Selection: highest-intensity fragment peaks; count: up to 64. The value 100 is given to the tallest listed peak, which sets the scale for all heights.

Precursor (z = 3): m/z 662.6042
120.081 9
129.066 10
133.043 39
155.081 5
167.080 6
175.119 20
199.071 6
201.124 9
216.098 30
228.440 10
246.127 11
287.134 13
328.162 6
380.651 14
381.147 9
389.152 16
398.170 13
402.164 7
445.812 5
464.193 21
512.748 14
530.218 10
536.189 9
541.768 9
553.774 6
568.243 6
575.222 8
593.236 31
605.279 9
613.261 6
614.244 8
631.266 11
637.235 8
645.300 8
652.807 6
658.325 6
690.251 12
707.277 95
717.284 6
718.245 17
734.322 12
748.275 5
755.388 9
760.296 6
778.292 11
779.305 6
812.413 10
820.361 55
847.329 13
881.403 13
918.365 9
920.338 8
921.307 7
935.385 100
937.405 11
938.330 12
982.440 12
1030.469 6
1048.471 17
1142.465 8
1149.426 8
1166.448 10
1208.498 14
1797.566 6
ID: TNADQTM[+15.9949]C[+57.0215]LDINEC[+57.0215]ER - 99%
Elemental formula: C75H124N24O33S3 | Explained intensity: 64% | Bonds covered: 13 of 15 | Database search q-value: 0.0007 | Taxon: Rattus norvegicus | Neutral mass: 1984.791 Da | Residues whose order the peaks leave open: T1-N2, C14-E15
Assignments:
120.081 9 ?
129.066 10 ?
133.043 39 C(cam) immonium
155.081 5 ?
167.080 6 ?
175.119 20 y1
199.071 6 b2-NH3
201.124 9 ?
216.098 30 b2
228.440 10 ?
246.127 11 ?
287.134 13 b3
328.162 6 ?
380.651 14 ?
381.147 9 ?
389.152 16 ?
398.170 13 ?
402.164 7 b4
445.812 5 ?
464.193 21 y3
512.748 14 ?
530.218 10 b5
536.189 9 ?
541.768 9 ?
553.774 6 ?
568.243 6 ?
575.222 8 y4-H2O
593.236 31 y4
605.279 9 ?
613.261 6 b6-H2O
614.244 8 b6-NH3
631.266 11 b6
637.235 8 ?
645.300 8 ?
652.807 6 ?
658.325 6 ?
690.251 12 y5-NH3
707.277 95 y5
717.284 6 ?
718.245 17 ?
734.322 12 ?
748.275 5 ?
755.388 9 ?
760.296 6 b7-H2O
778.292 11 b7
779.305 6 ?
812.413 10 ?
820.361 55 y6
847.329 13 ?
881.403 13 ?
918.365 9 y7-NH3
920.338 8 b8-H2O
921.307 7 b8-NH3
935.385 100 y7
937.405 11 ?
938.330 12 b8
982.440 12 ?
1030.469 6 y8-H2O
1048.471 17 y8
1142.465 8 ?
1149.426 8 b10-NH3
1166.448 10 b10
1208.498 14 y9
1797.566 6 ?

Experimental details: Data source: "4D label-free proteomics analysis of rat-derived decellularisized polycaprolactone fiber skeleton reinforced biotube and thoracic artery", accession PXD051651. Sample from Rattus norvegicus. The sample: material: decellularized polycaprolactone fiber reinforced biotube. The protein sample was treated with trypsin for digestion. The fragmentation method was HCD, and the measurements were made on Orbitrap Fusion.